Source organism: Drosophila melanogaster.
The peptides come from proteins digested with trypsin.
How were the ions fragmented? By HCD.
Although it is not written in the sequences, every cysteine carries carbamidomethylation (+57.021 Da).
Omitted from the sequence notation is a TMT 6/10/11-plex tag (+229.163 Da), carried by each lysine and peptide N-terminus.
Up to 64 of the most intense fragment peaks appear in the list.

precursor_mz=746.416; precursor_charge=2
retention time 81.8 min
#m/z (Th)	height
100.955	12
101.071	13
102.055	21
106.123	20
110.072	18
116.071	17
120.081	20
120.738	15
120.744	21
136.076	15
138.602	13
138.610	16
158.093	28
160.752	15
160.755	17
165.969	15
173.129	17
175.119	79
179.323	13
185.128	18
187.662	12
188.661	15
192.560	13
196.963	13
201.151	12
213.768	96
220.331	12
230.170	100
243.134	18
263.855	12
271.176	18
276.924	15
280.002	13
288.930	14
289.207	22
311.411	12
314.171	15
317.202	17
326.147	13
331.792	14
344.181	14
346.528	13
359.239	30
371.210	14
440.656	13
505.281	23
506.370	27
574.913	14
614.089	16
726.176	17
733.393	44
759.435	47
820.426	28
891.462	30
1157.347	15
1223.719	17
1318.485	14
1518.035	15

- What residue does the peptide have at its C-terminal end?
  R = arginine.

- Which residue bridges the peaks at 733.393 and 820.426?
  Subtraction gives 87.033, which matches the residue mass of serine (S) (87.032).

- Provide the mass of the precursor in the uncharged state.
  1490.817 Da. Working: subtract the proton mass 1.00728 from the m/z, then multiply by 2.

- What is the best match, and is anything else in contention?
  1) STSLDSALEALR [almost certain, 99%]

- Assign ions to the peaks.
  102.055  immonium E
158.093  y1-NH3
175.119  y1
230.170  intact tag
271.176  y2-NH3
289.207  a1
314.171  ALE internal
317.202  b1
359.239  y3
505.281  b3
733.393  b5
759.435  y7
820.426  b6
891.462  b7

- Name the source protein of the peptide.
  DNA polymerase delta subunit 2 (PolD2, Q9W088), residues 329 to 340.

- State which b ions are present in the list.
  b1, b3, b5, b6 and b7.

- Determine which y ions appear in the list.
  y1, y3 and y7.

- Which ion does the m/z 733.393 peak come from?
  You are looking at b5 at m/z 733.393, which corresponds to the first 5 residues (STSLD), charge 1+.